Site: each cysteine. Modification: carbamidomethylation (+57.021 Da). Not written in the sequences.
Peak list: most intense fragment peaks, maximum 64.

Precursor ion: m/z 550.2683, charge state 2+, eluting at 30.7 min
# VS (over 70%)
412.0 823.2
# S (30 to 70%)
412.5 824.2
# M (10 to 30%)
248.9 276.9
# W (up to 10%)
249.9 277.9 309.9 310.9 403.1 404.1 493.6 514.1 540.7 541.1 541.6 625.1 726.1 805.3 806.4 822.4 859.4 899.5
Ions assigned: 823.2 = y7, 412.0 = y7^2, 824.2 = y7 13C, 248.9 = a2, 276.9 = b2, 541.1 = prec-H2O^2, 309.9 = y2, 493.6 = y8^2
Likeliest peptide: LYPTADEYK
Certainty: 0.99
Other candidates: none found
PTMs: none
Theoretical neutral mass: 1098.5233 Da
Mass error: -1.2 ppm
Intensity explained: 82%
Cleavages seen: 3 of 8
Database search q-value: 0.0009
Order taken from the database: P3-E7, Y8-K9

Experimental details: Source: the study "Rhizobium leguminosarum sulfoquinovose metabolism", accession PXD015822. The material is from Rhizobium cf. leguminosarum. Proteolysis: trypsin. Instrument: LTQ Orbitrap Elite (fragmentation by CID). MS2 resolution: low (0.5 m/z tolerance).